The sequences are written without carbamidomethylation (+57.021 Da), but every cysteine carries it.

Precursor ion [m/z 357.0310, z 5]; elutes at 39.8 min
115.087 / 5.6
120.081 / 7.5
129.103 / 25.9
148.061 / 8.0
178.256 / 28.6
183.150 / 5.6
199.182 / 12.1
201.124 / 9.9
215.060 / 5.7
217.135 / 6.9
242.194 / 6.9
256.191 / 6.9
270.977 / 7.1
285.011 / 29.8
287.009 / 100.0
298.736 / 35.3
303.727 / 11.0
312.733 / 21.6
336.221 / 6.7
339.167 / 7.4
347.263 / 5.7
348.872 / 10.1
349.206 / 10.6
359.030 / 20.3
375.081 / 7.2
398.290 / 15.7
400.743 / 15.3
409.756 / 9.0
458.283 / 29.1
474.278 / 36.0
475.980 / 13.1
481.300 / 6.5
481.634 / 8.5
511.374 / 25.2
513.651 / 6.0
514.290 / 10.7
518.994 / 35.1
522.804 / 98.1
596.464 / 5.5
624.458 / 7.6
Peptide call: LLIRKLPFQRLVRE
Estimated confidence: 0.98
Mass error: -0.7 ppm | Intensity explained: 48% | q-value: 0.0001 | Order not shown by the fragments: R4-K5, Q9-R13
Annotated peaks:
y8²⁺	522.804
y7²⁺	474.278
y12³⁺	518.994
int. LIRK	511.374
b5²⁺	312.733
int. IRK	398.290
y6²⁺	400.743
a2	199.182
b5-H2O²⁺	303.727
y8-NH3²⁺	514.290
y8³⁺ iso1	349.206
y8³⁺	348.872
y11³⁺ iso1	481.634
y1	148.061
b5	624.458
imm. F	120.081
y11³⁺	481.300
a5	596.464

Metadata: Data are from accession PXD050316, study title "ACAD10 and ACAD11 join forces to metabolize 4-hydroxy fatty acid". Organism: Homo sapiens. Sample conditions: material: cell lysate affinity pull-down; extract: anti-HA pull-down. Protein digestion was performed with Glu-C. MS2 spectra: HCD, acquired on Orbitrap Fusion Lumos.